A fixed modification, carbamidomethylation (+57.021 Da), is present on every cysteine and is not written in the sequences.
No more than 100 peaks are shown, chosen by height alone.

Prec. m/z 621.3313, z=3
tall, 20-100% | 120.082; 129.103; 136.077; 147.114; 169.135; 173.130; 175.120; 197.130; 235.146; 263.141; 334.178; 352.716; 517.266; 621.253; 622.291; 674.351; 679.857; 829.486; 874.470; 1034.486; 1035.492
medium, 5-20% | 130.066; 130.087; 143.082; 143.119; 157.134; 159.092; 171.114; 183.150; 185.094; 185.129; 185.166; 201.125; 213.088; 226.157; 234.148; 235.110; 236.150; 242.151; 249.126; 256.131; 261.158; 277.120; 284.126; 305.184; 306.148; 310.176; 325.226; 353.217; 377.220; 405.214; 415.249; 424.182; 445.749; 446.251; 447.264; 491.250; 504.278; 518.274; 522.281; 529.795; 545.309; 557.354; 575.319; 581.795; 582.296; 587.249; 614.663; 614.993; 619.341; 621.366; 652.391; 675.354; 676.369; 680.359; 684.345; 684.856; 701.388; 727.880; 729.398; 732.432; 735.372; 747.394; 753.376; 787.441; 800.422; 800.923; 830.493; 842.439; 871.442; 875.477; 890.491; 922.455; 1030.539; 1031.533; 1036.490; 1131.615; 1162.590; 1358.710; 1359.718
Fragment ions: y1+ +K = 147.114; y2+ +S = 234.148; y3+ +A = 305.184; y5+ +PN(deam) = 517.266; y7+ +AF = 735.372; y10+ +PSD = 1034.486; y11+ +K = 1162.590; y11++ = 581.795; y13+ +PV = 1358.710; y13++ = 679.857; y14++ +V = 729.398; y16++ +AA = 800.422; b2+ +VY = 263.141; b3+ +A = 334.178; b4+ +A = 405.214; y1-H2O+ = 129.103; y1-NH3+ = 130.087; a2+ = 235.146; a4+ = 377.220; internal AAV = 242.151; internal PN(deam)A = 284.126; internal YAA = 306.148; internal PVK = 325.226; immonium F = 120.082; immonium Y = 136.077; a2+ iso1 = 236.150; y5+ iso1 = 518.274; y11++ iso1 = 582.296; y13++ iso1 = 680.359; y16++ iso1 = 800.923; y10+ iso1 = 1035.492; y10+ iso2 = 1036.490; y13+ iso1 = 1359.718
Hits:
1. VYAAVPVKPSDAFPN(deam)ASK, probability 98%
Molecular formula: C86H132N20O26; Precursor error: +5.3 ppm; Share of listed intensity explained: 48%; Cleavages seen: 11 of 17; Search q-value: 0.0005; Neutral mass: 1860.972 Da; Order not shown by the fragments: V1-Y2, P6-V7, P9-D11, A12-F13, P14-N15

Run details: organism=Arabidopsis thaliana. The sample: strain: Col-0; genotype: wild type; material: seedlings (cotyledons); treatment: lincomycin; time: 6 days after sowing; extract: soluble protein fraction. Digestion protease: trypsin. Spectra from Q Exactive.